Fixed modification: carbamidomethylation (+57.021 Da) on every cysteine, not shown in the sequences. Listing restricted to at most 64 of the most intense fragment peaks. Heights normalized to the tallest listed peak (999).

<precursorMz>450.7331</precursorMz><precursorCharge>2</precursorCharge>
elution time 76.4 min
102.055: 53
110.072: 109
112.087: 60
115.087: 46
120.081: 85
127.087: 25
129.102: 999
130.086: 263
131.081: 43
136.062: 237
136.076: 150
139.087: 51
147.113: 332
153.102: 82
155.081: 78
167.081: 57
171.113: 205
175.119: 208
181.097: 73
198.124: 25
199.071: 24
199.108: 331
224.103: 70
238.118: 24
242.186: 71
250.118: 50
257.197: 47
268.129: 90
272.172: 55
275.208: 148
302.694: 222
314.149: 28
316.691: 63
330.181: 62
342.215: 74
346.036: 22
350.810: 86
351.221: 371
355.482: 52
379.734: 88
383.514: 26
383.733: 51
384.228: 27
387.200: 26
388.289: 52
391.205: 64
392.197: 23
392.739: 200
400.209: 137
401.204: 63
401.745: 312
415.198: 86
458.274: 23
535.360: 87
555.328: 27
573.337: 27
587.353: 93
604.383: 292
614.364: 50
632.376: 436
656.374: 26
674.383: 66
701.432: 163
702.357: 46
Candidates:
  TPS(+79.97)FLKK: 99%
Modifications: phosphorylation on S3
Molecular formula: C39H66N9O13P
Monoisotopic mass: 899.4518 Da
Precursor error: -0.1 ppm
Share of listed intensity explained: 60%
Neutral mass: 899.452 Da
Marked peaks:
102.055: 53 [?]
110.072: 109 [?]
112.087: 60 [?]
115.087: 46 [?]
120.081: 85 [Imm-F]
127.087: 25 [?]
129.102: 999 [y1-H2O]
130.086: 263 [y1-NH3]
131.081: 43 [?]
136.062: 237 [?]
136.076: 150 [?]
139.087: 51 [?]
147.113: 332 [y1]
153.102: 82 [?]
155.081: 78 [?]
167.081: 57 [?]
171.113: 205 [a2]
175.119: 208 [?]
181.097: 73 [b2-H2O]
198.124: 25 [?]
199.071: 24 [?]
199.108: 331 [b2]
224.103: 70 [?]
238.118: 24 [?]
242.186: 71 [LK internal]
250.118: 50 [?]
257.197: 47 [y2-H2O]
268.129: 90 [b3-H3PO4]
272.172: 55 [?]
275.208: 148 [y2]
302.694: 222 [y5-H3PO4 2+]
314.149: 28 [?]
316.691: 63 [?]
330.181: 62 [?]
342.215: 74 [?]
346.036: 22 [?]
350.810: 86 [?]
351.221: 371 [y6-H3PO4 2+]
355.482: 52 [?]
379.734: 88 [?]
383.514: 26 [?]
383.733: 51 [?]
384.228: 27 [?]
387.200: 26 [?]
388.289: 52 [y3]
391.205: 64 [y6-H2O 2+]
392.197: 23 [?]
392.739: 200 [?]
400.209: 137 [y6 2+]
401.204: 63 [?]
401.745: 312 [precursor-H3PO4 2+]
415.198: 86 [b4-H3PO4]
458.274: 23 [?]
535.360: 87 [y4]
555.328: 27 [?]
573.337: 27 [?]
587.353: 93 [?]
604.383: 292 [y5-H3PO4]
614.364: 50 [?]
632.376: 436 [?]
656.374: 26 [b6-H3PO4]
674.383: 66 [?]
701.432: 163 [y6-H3PO4]
702.357: 46 [y5]

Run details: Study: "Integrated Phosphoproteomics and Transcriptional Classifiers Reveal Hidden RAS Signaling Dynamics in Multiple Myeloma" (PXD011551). Organism: Homo sapiens. Sample details: health: multiple myeloma; strain: MM.1S; extract: phosphopeptide enrichment (Fe3+-IMAC). Cleaved with trypsin. For these measurements the instrument was Q Exactive Plus and fragmentation was done by HCD.